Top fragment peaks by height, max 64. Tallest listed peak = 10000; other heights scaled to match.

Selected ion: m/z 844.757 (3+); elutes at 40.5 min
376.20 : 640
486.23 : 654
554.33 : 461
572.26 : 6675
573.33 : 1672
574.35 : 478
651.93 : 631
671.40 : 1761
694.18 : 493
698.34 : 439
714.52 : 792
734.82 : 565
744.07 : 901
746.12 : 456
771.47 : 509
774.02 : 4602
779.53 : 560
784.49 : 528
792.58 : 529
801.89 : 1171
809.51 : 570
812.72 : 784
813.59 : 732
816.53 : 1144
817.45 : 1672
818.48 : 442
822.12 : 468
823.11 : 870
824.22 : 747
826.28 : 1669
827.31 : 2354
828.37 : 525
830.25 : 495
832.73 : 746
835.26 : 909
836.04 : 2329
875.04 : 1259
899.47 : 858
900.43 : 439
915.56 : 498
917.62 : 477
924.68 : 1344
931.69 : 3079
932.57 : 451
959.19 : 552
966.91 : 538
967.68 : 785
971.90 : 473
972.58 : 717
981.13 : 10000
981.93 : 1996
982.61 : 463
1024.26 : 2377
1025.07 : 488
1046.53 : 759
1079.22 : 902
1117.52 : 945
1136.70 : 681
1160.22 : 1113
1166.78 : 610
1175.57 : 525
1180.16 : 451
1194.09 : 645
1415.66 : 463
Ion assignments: 376.20 y3 | 572.26 y5 | 671.40 y6 | 784.49 y7 | 899.47 y8 | 1046.53 y9 | 1117.52 y10 | 1024.26 y17^2+ | 1166.78 y20^2+ | 486.23 b5 | 651.93 b11^2+ | 1415.66 b12 | 744.07 b13^2+ | 817.45 b14^2+ | 875.04 b15^2+ | 931.69 b16^2+ | 981.13 b17^2+ | 1079.22 b19^2+ | 1136.70 b20^2+ | 554.33 y5-H2O | 573.33 y5 isotope | 900.43 y8 isotope
ID: ISGLDPHQQYYIAM[Oxidation]DIVPVDNK (firm, 99%)
Mods: oxidation on M14
Theoretical neutral mass: 2531.2366 Da
Matched intensity: 51%
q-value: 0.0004
Measured neutral mass: 2531.249 Da

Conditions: Conditions of this sample: run type: standard; material: synthetic tryptic peptide pool. Fragmentation by CID; spectra measured on Orbitrap Fusion ETD. Low-resolution MS/MS; allow 0.5 m/z on fragment masses. Source: synthetic peptides.